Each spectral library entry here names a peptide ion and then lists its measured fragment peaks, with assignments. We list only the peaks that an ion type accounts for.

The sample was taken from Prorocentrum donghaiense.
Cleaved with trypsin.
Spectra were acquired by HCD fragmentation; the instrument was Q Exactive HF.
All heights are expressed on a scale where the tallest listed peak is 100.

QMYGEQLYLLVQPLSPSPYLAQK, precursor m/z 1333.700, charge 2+
101.0712 6 a1
136.0755 20 imm Y
147.1124 7 y1
187.0711 12 internal-GE
232.1109 7 a2
242.1491 8 internal-QL
258.1441 11 y2-17
260.1054 13 b2
261.1236 6 internal-PY
275.1707 9 y2
277.1547 7 internal-LY
315.1291 19 internal-GEQ
346.2076 23 y3
350.1335 23 internal-YGE
374.2067 8 internal-PYL
390.2390 7 internal-LYL
405.2126 9 internal-QLY
406.1421 14 b3-17
423.1681 11 b3
428.2126 7 internal-GEQL
459.2917 17 y4
463.1623 13 b4-17
478.1924 20 internal-YGEQ
482.2595 6 internal-PLSPS
558.2901 10 internal-PSPYL
573.3002 6 internal-PYLAQ
592.2029 21 b5-17
609.2311 14 b5
629.3265 14 internal-PSPYLA
719.2824 6 b6-18
719.4086 49 y6
720.2643 24 b6-17
737.2880 10 b6
832.3626 9 b7-18
833.3485 48 b7-17
850.3734 14 b7
903.4918 64 y8
990.5229 36 y9
995.4296 7 b8-18
996.4134 18 b8-17
1013.4363 11 b8
1108.5192 6 b9-18
1109.5028 9 b9-17
1126.5225 11 b9
1182.6400 7 y11-18
1200.6595 100 y11
1239.6071 7 b10
1310.7114 12 y12-18
1311.6942 42 y12-17
1328.7201 12 y12
1427.7845 22 y13
1540.8730 17 y14
1653.9541 9 y15
1817.0134 6 y16
Assignment confidence: 99%

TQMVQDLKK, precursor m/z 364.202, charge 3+
101.0711 27 imm Q
104.0527 30 imm M
129.1021 100 y1-18
130.0858 24 y1-17
147.1125 40 y1
230.1122 27 b2
275.2059 22 y2
343.1572 5 internal-VQD
388.2915 9 y3
503.3184 6 y4
613.3701 5 y5-18
614.3508 7 y5-17
631.3748 16 y5
730.4353 8 y6
Assignment confidence: 99%

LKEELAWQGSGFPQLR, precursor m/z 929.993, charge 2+
101.0711 17 imm Q
120.0808 18 imm F
159.0909 16 imm W
175.1188 50 y1
242.1857 33 b2
353.2178 16 b3-18
354.1666 17 internal-EEL-18
371.2292 20 b3
372.1757 18 internal-EEL
443.2121 14 internal-EELA
496.2862 15 y4-17
500.2701 25 b4
513.3147 50 y4
613.3494 13 b5
684.3932 25 b6
717.4002 25 y6
804.4379 16 y7
861.4577 95 y8
870.4664 12 b7
989.5133 83 y9
1175.5925 100 y10
1246.6267 89 y11
1359.7092 29 y12
1488.7565 14 y13
1617.8025 22 y14
Assignment confidence: 99%

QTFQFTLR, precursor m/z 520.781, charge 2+
101.0713 16 a1
112.0870 2 imm R-17
120.0807 100 imm F
158.0914 6 y1-17
175.1185 29 y1
187.1429 2 internal-TL-28
202.1178 5 a2
212.1026 17 b2-18
213.0863 3 b2-17
215.1390 2 internal-TL
230.1116 5 b2
276.1336 10 internal-FQ
288.2021 7 y2
359.1707 2 b3-18
377.1805 5 b3
389.2491 15 y3
518.3110 2 y4-18
536.3178 29 y4
647.3544 17 y5-17
664.3792 16 y5
811.4438 28 y6
912.4896 7 y7
Assignment confidence: 99%

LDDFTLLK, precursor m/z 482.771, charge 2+
120.0807 94 imm F
129.1021 63 y1-18
130.0862 60 y1-17
147.1123 85 y1
201.1228 100 a2
215.1391 12 internal-TL
229.1178 58 b2
235.1077 11 internal-DF-28
242.1841 9 y2-18
260.1960 66 y2
263.1024 21 internal-DF
344.1470 11 b3
346.1404 36 internal-DFT-18
364.1489 48 internal-DFT
373.2812 13 y3
474.3311 33 y4
479.1752 21 internal-DDFT
574.2500 45 b5-18
592.2623 20 b5
621.3926 22 y5
736.4208 66 y6
851.4483 88 y7
Assignment confidence: 99%